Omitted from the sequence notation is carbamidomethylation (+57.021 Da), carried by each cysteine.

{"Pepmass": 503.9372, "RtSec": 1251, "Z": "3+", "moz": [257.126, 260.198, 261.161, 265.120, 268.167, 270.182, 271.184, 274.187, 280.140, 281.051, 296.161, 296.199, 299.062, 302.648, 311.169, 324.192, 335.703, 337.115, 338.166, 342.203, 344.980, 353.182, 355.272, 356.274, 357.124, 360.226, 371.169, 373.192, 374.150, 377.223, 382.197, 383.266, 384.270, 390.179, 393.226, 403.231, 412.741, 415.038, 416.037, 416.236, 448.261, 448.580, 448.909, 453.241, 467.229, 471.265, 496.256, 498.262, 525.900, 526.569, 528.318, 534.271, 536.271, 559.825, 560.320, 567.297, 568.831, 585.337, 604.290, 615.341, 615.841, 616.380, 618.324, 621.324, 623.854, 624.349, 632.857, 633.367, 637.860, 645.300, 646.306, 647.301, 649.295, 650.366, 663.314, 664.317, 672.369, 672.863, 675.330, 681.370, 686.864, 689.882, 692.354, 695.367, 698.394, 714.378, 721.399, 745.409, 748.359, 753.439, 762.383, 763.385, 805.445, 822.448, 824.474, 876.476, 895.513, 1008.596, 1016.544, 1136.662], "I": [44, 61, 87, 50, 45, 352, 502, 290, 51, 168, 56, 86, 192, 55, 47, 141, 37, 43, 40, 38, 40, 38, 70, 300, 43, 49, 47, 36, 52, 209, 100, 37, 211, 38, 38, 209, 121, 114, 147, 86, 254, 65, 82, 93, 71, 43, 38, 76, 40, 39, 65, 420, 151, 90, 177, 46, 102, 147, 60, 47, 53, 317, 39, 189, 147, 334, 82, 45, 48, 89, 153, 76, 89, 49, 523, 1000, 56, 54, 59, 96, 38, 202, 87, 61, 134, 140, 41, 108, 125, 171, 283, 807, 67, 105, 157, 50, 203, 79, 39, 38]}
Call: MNQQLAAHLGSIAR
Estimated confidence: very high
Theoretical neutral mass: 1508.7882 Da
Explained intensity: 24%
Bond coverage: 8 of 13
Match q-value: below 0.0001
Assignments: y12-NH3²⁺ (624.349), y6 (616.380), y9²⁺ (448.261), y7²⁺ (377.223), y9 (895.513), y13²⁺ (689.882), y11-NH3²⁺ (560.320), y7 (753.439), y8 (824.474), y12-H2O²⁺ (623.854), y8²⁺ (412.741), y11²⁺ (568.831), y13-NH3²⁺ (681.370), y11-H2O²⁺ (559.825), y12²⁺ (632.857), y10 (1008.596), prec-NH3³⁺ (498.262), b3 (374.150), int. AAH (280.140), int. NQQ (371.169), b3-NH3 (357.124), y11 (1136.662), int. LAAH (393.226)
Probably co-isolated: ELVEMEVR/2 at m/z 502.76, with y2 (274.187), b3 (342.203), y3 (403.231), y4 (534.271), y5 (663.314), y6 (762.383)

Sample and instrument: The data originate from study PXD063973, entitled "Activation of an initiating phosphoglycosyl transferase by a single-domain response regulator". Sample: Myxococcus xanthus DK 1622. Proteins were proteolysed with trypsin. Acquisition: HCD on Orbitrap Exploris 480.